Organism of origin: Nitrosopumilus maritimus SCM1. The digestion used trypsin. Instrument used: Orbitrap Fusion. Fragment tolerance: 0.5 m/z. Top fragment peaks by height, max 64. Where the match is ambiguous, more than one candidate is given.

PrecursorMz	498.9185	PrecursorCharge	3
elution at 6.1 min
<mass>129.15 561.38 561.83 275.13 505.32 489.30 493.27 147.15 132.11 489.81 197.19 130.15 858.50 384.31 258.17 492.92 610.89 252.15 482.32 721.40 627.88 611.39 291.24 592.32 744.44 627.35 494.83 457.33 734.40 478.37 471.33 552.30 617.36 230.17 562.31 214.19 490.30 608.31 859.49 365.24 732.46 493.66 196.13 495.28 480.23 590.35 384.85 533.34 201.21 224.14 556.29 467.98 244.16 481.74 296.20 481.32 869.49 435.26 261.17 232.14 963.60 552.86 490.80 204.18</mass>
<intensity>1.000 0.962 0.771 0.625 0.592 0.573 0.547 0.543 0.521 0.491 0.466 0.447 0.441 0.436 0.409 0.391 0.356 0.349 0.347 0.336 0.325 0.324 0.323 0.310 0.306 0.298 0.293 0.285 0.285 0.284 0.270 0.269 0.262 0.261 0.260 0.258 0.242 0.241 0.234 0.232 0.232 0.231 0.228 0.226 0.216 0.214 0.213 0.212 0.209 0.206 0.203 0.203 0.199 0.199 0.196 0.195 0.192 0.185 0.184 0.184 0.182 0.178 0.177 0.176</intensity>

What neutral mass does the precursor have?
The calculation (m/z − 1.00728) × 3 returns 1493.734 Da.

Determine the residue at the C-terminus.
Lysine, K.

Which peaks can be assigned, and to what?
129.15	y1-18
147.15	y1
261.17	y2
275.13	b2
482.32	y8^2+
493.27	p-18^3+
505.32	y4
561.38	y10^2+
610.89	y11^2+
734.40	y6
963.60	y8

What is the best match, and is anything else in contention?
#1 NC[+57.0215]VGTTQTKPFNK (near certain)

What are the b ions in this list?
b2.

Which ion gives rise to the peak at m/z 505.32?
Identity of m/z 505.32: y4 - the last 4 residues (PFNK), charge 1+.